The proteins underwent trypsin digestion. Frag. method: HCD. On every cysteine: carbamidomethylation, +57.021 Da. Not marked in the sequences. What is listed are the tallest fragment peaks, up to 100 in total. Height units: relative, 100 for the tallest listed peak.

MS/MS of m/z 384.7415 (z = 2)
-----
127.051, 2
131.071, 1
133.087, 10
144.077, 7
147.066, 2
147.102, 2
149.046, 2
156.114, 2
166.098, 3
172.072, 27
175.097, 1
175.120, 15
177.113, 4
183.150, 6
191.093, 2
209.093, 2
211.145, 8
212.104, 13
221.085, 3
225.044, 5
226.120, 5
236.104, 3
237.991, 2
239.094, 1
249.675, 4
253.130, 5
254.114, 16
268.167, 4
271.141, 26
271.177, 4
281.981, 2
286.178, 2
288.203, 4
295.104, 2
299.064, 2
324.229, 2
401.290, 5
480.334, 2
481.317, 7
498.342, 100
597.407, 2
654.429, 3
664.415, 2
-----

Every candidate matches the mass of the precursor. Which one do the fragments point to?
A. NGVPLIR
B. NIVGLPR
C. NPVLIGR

The answer is A.

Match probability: 98%
Ions assigned: 144.077 is a_2, 172.072 is b_2, 175.120 is y_1, 183.150 is internal-PL-CO, 211.145 is internal-PL, 249.675 is y_4²⁺, 253.130 is b_3-H2O, 254.114 is b_3-NH3, 271.141 is b_3, 271.177 is y_2-NH3, 288.203 is y_2, 324.229 is internal-PLI, 401.290 is y_3, 480.334 is y_4-H2O, 481.317 is y_4-NH3, 498.342 is y_4, 597.407 is y_5, 654.429 is y_6